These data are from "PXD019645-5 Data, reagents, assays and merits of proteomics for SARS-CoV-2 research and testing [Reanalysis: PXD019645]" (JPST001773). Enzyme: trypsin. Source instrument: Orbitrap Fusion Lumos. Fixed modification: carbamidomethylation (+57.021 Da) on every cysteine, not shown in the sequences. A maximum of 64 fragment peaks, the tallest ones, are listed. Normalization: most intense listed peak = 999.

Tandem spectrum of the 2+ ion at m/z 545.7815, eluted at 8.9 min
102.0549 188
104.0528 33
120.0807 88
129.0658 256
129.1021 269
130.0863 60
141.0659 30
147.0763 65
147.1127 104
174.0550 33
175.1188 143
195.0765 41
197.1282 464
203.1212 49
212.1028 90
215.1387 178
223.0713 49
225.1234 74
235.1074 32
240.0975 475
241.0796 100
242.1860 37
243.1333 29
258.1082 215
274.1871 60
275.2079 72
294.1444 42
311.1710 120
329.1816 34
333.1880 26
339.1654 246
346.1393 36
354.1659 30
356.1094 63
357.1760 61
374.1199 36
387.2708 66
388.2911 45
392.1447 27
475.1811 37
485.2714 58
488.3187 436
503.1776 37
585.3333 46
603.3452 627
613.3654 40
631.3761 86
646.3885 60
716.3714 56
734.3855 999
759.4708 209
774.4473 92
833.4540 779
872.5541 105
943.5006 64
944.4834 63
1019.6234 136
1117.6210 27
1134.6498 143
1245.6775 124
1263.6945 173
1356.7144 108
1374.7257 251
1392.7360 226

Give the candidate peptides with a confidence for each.
  EQVMDTLVR [99%]

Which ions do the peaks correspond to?
ion	m/z
y1	175.1188
y2	274.1871
y3	387.2708
y4	488.3187
y5	603.3452
y6	734.3855
y7	833.4540
b2	258.1082
b3	357.1760
y5-H2O	585.3333
y6-H2O	716.3714
y8-H2O	943.5006
y8-NH3	944.4834
b2-H2O	240.0975
b2-NH3	241.0796
b3-H2O	339.1654
a1	102.0549
a3	329.1816
TL-H2O internal	197.1282
TL internal	215.1387
imm M	104.0528
Apparently also in the isolation window: ELEEDFIKNELKK (3+, m/z 545.63): y1 147.1127, b2 243.1333, y2 275.2079, y3 388.2911, y5 631.3761, y6 759.4708, y7 872.5541, y8 1019.6234, y9 1134.6498, y10 1263.6945, y11 1392.7360